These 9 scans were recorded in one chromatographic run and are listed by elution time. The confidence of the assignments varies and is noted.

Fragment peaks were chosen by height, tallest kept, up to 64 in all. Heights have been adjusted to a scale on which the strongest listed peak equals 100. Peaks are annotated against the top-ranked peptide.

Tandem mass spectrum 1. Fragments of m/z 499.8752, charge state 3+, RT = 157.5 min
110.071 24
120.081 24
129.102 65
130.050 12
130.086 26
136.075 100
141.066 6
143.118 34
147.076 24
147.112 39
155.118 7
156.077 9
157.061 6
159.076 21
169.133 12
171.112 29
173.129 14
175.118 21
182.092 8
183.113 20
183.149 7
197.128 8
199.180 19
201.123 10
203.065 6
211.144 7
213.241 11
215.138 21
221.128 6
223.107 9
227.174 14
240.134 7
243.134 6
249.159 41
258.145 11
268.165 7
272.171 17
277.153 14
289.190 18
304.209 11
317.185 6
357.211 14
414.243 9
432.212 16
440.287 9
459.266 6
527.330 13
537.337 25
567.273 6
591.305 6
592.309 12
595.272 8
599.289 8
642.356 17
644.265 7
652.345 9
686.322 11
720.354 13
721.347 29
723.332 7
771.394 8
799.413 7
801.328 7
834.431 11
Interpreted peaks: none
Best hit: unknown

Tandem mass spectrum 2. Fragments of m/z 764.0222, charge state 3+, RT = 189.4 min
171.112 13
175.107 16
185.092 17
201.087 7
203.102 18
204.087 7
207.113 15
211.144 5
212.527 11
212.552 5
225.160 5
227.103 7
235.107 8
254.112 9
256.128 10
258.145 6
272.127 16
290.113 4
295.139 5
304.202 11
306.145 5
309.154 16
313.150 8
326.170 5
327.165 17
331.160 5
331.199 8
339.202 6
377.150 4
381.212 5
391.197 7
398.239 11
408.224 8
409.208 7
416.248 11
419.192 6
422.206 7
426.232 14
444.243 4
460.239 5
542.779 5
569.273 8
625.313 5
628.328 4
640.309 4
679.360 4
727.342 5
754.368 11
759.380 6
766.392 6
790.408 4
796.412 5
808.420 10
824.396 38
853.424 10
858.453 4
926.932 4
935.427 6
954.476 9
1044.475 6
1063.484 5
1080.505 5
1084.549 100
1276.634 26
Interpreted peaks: y4 = 422.206, y5 = 569.273, y6 = 640.309, y7 = 727.342, y8 = 824.396, y10 = 1080.505, y12 = 1276.634, y17^2+ = 926.932, b2 = 203.102, y9-NH3 = 935.427, y10-NH3 = 1063.484, b2-H2O = 185.092, b3-H2O = 272.127, b4-H2O = 419.192, a2 = 175.107, int PSA = 256.128, int QPS-H2O = 295.139, int SFA = 306.145, int QPS = 313.150, int SC[Carboxymethyl]K = 377.150
Best hit: TTSFAESC[Carboxymethyl]KPVQQPSAFGSMK via the M+1 peak
Conf.: good, 90%

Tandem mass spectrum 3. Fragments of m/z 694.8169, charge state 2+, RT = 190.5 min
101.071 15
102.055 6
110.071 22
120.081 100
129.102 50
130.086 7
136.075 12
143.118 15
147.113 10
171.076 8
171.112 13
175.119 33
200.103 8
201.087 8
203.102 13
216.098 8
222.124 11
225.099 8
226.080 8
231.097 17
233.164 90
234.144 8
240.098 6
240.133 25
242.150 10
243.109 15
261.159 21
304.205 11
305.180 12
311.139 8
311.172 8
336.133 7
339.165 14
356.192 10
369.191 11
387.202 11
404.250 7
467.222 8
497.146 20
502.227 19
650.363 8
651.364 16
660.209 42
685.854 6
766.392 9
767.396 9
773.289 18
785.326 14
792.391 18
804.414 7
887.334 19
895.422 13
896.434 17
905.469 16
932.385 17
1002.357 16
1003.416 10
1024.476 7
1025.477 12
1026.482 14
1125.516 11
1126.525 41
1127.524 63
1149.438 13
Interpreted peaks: y1 = 175.119, y6 = 785.326, y7 = 932.385, y8 = 1003.416, y8^2+ = 502.227, b2 = 171.112, a2 = 143.118, Q immonium = 101.071, F immonium = 120.081
Best hit: AVTNAFC[Carboxymethyl]SQFSR
Conf.: fair, 65%
Could also be: anything else - speculative, 35%

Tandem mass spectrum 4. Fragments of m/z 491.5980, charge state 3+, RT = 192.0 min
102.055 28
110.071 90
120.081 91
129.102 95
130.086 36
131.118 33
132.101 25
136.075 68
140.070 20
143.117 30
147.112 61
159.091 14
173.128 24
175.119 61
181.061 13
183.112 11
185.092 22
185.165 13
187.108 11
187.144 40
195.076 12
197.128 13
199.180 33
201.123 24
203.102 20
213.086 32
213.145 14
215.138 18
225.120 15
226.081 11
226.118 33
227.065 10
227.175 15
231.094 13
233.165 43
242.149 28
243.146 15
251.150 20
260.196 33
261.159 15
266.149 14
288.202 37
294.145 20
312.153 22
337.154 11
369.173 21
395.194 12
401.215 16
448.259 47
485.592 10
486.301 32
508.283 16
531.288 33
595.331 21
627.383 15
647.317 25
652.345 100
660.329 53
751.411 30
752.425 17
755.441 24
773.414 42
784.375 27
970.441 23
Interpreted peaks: y1 = 175.119, y2 = 288.202, y4 = 531.288, y4^2+ = 266.149, y5 = 660.329, y6 = 773.414, y8^2+ = 508.283, b2-H2O = 226.081, b2-NH3 = 227.065, prec-H2O^3+ = 485.592, E immonium = 102.055
Best hit: QDTINKLENELR
Conf.: firm, 99%

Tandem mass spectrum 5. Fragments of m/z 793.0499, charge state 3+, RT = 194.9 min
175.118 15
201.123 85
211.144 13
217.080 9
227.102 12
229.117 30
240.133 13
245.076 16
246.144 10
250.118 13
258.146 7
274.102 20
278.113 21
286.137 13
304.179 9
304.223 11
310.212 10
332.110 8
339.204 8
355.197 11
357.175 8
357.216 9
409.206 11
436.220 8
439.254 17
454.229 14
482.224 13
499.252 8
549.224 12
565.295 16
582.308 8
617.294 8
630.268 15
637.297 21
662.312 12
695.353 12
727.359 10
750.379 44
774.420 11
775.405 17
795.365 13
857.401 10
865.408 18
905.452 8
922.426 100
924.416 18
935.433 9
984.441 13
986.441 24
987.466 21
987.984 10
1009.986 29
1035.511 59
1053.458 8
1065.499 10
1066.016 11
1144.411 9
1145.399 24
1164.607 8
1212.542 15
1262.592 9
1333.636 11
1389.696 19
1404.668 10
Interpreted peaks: y1 = 175.118, y5 = 637.297, y6 = 750.379, y7 = 865.408, y8 = 922.426, y9 = 1035.511, y10^2+ = 582.308, y12 = 1389.696, y12^2+ = 695.353, y18^2+ = 1009.986, b2 = 229.117, b3 = 357.175, b8 = 857.401, b9 = 986.441, b11 = 1212.542, b13^2+ = 727.359, b12-NH3^2+ = 662.312, a2 = 201.123, int EP = 227.102, int EK-H2O = 240.133, int EK = 258.146, int LGD = 286.137, int PEK = 355.197
Best hit: DLQGGEKEEPEKLGDIC[Carboxymethyl]TSLR via the M+2 peak
Conf.: firm, 99%

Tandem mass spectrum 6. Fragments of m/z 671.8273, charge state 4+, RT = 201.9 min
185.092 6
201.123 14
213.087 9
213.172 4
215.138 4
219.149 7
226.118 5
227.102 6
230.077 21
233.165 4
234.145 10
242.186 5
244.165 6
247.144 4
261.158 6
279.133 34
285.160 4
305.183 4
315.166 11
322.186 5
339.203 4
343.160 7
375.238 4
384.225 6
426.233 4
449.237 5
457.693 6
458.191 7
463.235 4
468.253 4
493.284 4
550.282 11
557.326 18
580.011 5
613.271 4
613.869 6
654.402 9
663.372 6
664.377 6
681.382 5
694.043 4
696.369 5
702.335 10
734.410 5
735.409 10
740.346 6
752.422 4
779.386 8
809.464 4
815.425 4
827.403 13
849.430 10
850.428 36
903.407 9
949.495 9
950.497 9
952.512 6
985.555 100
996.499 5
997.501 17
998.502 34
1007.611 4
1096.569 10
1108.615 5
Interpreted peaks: y2 = 244.165, y4 = 468.253, y6 = 696.369, y7 = 809.464, b7 = 740.346, b8 = 903.407, y4-NH3^2+ = 226.118
Best hit: ARGDGPWYHFDTVDKELIDHSPK via the M+1 peak
Conf.: fair, 80%
Could also be: anything else - speculative, 20%

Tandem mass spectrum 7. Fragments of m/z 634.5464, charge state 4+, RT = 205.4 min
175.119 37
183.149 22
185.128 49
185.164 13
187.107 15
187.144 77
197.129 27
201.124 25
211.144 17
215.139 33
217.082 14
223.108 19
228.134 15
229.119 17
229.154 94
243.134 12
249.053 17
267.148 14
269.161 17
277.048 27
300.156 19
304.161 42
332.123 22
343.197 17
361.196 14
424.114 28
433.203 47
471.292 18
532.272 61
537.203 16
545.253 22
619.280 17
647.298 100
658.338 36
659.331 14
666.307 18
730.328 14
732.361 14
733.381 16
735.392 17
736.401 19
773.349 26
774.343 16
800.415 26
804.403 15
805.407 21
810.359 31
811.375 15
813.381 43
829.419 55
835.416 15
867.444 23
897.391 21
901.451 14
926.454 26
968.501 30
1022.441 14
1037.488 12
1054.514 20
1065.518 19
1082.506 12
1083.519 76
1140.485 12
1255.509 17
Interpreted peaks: y1 = 175.119, y2 = 304.161, y3 = 433.203, y4 = 532.272, y5 = 647.298, y6 = 810.359, y7 = 897.391, y9 = 1140.485, y10 = 1255.509, b5 = 545.253, b6 = 658.338, b7 = 805.407, b14-NH3^2+ = 811.375, int DAI = 300.156
Best hit: TKEDAIFFAEKN[Deamidated]GWSYDVEER
Conf.: good, 90%

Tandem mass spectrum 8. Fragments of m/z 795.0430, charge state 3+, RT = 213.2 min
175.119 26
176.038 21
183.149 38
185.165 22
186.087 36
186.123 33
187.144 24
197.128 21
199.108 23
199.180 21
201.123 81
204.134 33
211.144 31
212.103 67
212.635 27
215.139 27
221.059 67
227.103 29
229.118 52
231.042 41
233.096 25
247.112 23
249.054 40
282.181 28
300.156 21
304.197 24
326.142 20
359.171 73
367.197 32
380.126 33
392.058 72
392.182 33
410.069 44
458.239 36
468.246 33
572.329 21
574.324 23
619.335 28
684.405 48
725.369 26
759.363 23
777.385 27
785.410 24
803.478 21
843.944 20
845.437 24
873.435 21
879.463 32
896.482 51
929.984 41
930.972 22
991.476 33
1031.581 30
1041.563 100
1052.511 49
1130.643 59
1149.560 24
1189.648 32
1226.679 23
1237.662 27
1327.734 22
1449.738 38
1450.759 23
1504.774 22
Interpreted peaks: y2 = 204.134, y3 = 367.197, y4 = 468.246, y7 = 845.437, y9 = 1041.563, y11 = 1226.679, y12 = 1327.734, y15^2+ = 843.944, y16^2+ = 879.463, y17^2+ = 929.984, b2 = 249.054, b3 = 410.069, y2-H2O = 186.123, b2-H2O = 231.042, b3-H2O = 392.058, a2 = 221.059, int ALD = 300.156, int PVYTL = 574.324
Best hit: C[Carboxymethyl]SC[Carboxymethyl]LTALDMTGKPVYTLTYGK via the M+2 peak
Conf.: firm, 99%

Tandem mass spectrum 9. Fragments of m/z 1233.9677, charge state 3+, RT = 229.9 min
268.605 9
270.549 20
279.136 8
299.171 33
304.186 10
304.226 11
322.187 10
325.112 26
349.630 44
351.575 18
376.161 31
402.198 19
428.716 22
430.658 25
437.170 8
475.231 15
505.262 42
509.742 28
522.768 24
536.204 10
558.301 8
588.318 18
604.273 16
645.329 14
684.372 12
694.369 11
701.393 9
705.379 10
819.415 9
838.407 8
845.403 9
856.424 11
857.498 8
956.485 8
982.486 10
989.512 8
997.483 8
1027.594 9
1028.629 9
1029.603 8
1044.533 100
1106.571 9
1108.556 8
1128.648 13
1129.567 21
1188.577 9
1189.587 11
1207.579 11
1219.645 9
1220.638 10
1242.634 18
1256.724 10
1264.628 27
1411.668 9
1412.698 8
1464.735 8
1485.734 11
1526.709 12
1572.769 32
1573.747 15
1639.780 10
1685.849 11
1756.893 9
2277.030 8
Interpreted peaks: y7 = 705.379, y8 = 819.415, y10 = 1044.533, y10^2+ = 522.768, y11 = 1207.579, y12 = 1264.628, y13 = 1411.668, y14 = 1526.709, y15 = 1639.780, y11-H2O = 1189.587, y26-NH3^2+ = 1485.734, int NNF = 376.161, int NNFV = 475.231
Best hit: ENIKNNFVLIYELLDEILDFGYPQNSETGALK
Conf.: good, 90%

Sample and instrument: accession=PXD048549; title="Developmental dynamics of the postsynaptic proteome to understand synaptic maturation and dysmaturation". The study covers Callithrix jacchus and Mus musculus. Recorded for this sample: health: normal; time: adult; extract: postsynaptic density fraction. Digestion: trypsin. MS instrument: Q Exactive HF-X | fragmentation: HCD.